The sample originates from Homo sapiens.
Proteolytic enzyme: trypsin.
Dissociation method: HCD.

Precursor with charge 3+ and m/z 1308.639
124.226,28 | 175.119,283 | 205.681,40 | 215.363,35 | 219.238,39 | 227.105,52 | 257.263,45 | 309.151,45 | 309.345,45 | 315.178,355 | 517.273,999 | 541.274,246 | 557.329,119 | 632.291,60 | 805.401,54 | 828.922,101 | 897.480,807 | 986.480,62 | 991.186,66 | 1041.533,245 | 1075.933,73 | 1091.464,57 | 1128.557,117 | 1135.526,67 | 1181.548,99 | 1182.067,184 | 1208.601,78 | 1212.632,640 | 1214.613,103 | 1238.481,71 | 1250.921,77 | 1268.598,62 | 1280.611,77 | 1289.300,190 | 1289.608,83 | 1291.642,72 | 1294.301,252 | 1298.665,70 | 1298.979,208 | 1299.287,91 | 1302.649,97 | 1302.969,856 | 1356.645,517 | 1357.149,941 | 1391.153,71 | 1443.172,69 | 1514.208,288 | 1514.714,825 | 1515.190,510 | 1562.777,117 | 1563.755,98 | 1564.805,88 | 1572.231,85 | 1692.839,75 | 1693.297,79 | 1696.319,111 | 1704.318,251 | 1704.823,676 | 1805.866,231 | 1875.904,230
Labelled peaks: y1 (175.119), y4 (517.273), y5 (632.291), y10 (1041.533), y11 (1128.557), y15 (1562.777), y23²⁺ (1356.645), y26²⁺ (1514.208), b3 (315.178), b5 (541.274), b8 (897.480), b11 (1212.632), b19²⁺ (1181.548), b30²⁺ (1704.318), b21-H2O²⁺ (1289.608), parent-H2O³⁺ (1302.649), parent-NH3³⁺ (1302.969), internal PE (227.105), y23²⁺ 13C (1357.149), y26²⁺ 13C (1514.714), b30²⁺ 13C (1704.823)
Best hit: SARPELKDSLDWTRHNYYESFSLSPAAVADNVER 90%
Modifications: none
Formula: C172H259N49O57
Intensity explained: 68%
Protein: Bifunctional arginine demethylase and lysyl-hydroxylase JMJD6 (JMJD6, Q6NYC1)
Neutral mass: 3922.895 Da
Order not fixed by the main ion series: S1-R3, P4-E5, L6-D8, S9-D11, W12-E19, S20-L23, P25-A29, N31-E33